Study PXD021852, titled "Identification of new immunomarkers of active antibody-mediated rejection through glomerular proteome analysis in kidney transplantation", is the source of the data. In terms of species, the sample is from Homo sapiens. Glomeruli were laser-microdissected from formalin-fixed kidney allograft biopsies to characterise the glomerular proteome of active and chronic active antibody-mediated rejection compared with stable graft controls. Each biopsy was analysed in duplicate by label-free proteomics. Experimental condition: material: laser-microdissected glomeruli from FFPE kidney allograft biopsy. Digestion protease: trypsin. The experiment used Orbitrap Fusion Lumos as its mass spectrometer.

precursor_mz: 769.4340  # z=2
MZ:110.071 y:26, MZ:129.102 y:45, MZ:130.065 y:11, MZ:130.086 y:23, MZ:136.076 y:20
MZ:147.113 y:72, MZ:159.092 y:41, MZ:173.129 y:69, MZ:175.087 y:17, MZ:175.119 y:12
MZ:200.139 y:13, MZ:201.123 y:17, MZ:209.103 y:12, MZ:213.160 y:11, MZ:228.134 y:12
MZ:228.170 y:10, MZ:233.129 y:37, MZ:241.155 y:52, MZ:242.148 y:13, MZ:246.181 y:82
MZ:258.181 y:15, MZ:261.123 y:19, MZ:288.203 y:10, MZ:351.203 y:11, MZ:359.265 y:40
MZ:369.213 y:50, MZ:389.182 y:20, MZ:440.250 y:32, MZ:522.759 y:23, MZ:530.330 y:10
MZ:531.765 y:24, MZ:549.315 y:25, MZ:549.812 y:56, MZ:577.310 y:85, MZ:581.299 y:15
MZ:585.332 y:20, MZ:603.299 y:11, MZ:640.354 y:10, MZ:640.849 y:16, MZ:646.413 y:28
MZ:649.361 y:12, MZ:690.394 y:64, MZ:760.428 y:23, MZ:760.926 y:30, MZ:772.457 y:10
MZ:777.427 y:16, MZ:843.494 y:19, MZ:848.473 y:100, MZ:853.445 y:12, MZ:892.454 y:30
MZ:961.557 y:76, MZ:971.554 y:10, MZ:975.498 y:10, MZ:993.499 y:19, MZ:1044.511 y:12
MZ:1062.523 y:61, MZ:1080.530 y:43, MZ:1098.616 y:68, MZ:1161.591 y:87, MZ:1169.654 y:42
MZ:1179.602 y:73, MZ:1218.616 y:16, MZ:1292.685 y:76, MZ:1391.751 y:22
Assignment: [Formyl]-VLQAHISDTSVIVK (0.85)
Chemical formula: C68H116N18O22 | Monoisotopic mass: 1536.8512 Da | Error: +1.5 ppm | Share of listed intensity explained: 83% | Cleavages seen: 12 of 13 | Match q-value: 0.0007 | Protein: Keratin, type II cuticular Hb5 (KRT85, P78386) | Protein positions: 266-279 | Organism: Homo sapiens | Neutral mass: 1536.853 Da | Order not shown by the fragments: V1-L2
Fragment ions: 110.071 (Imm-H); 129.102 (y1-H2O); 130.086 (y1-NH3); 147.113 (y1); 173.129 (internal IS-CO); 201.123 (internal IS); 209.103 (internal AH); 213.160 (a2); 228.170 (y2-H2O); 241.155 (b2); 242.148 (internal LQ); 246.181 (y2); 351.203 (b3-H2O); 359.265 (y3); 369.213 (b3); 440.250 (b4); 531.765 (b10-H2O 2+); 549.315 (a5); 549.812 (y10 2+); 577.310 (b5); 581.299 (b11-H2O 2+); 585.332 (y11 2+); 640.354 (y12-H2O 2+); 640.849 (y12-NH3 2+); 646.413 (y6); 649.361 (y12 2+); 690.394 (b6); 760.428 (precursor-H2O 2+); 760.926 (precursor-NH3 2+); 777.427 (b7); 848.473 (y8); 892.454 (b8); 961.557 (y9); 975.498 (b9-H2O); 993.499 (b9); 1062.523 (b10-H2O); 1080.530 (b10); 1098.616 (y10); 1161.591 (b11-H2O); 1169.654 (y11); 1179.602 (b11); 1292.685 (b12); 1391.751 (b13)